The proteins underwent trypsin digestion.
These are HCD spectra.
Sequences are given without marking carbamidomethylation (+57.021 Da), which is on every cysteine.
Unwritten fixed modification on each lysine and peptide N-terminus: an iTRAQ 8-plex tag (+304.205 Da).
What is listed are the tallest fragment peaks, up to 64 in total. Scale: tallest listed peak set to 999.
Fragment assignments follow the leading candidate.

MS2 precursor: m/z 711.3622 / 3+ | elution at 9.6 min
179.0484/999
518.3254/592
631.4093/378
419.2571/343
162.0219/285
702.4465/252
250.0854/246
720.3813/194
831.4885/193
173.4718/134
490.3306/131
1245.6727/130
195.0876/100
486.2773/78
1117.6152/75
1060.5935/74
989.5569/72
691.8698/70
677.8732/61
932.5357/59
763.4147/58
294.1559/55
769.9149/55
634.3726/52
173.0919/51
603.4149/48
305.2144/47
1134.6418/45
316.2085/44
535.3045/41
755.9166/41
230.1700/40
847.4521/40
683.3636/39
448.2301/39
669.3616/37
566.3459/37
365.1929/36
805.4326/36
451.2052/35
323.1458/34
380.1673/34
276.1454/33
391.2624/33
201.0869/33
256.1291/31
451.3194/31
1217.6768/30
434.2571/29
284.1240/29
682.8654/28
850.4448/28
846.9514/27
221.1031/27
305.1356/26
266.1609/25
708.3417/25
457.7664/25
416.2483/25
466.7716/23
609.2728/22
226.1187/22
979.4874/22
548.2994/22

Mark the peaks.
173.0919 -> internal-AT, 179.0484 -> y1, 195.0876 -> internal-HG, 201.0869 -> internal-AE, 250.0854 -> y2, 294.1559 -> internal-HGV, 305.2144 -> tag ion, 323.1458 -> internal-GQH, 365.1929 -> internal-HGVA, 380.1673 -> internal-GQHG, 391.2624 -> a1, 419.2571 -> b1, 490.3306 -> a2, 518.3254 -> b2, 603.4149 -> a3, 631.4093 -> b3, 682.8654 -> b11-H2O²⁺, 683.3636 -> b11-NH3²⁺, 691.8698 -> b11²⁺, 702.4465 -> b4, 720.3813 -> b12²⁺, 769.9149 -> b13²⁺, 805.4326 -> b14²⁺, 831.4885 -> b5, 846.9514 -> b15-H2O²⁺, 847.4521 -> b15-NH3²⁺, 932.5357 -> b6, 989.5569 -> b7, 1060.5935 -> b8, 1117.6152 -> b9, 1217.6768 -> a10, 1245.6727 -> b10

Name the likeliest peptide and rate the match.
#1 NVIAETGAGQHGVATATAC (prob. 99%)

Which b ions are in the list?
b1, b2, b3, b4, b5, b6, b7, b8, b9, b10, b11, b12, b13 and b14.

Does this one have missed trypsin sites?
None were missed.